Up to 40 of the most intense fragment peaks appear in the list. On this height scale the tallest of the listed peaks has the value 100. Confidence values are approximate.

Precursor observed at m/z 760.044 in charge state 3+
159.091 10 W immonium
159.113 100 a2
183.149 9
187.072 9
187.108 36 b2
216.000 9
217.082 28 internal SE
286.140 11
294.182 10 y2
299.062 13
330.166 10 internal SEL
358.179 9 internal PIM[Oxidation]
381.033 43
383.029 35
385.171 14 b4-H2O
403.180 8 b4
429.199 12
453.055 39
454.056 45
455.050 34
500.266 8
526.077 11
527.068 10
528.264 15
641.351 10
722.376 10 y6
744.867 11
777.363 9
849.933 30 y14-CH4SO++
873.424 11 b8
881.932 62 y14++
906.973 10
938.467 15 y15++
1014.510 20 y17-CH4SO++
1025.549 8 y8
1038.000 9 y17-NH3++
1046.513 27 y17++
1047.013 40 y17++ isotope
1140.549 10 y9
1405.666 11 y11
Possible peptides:
#1 SVSELPIM[Oxidation]HQDW[Trp->Kynurenin]LNGKEFK 0.35

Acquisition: The specimen is from Mus musculus. Peptides were produced with trypsin as the protease. Run on Q Exactive HF, fragmented with HCD.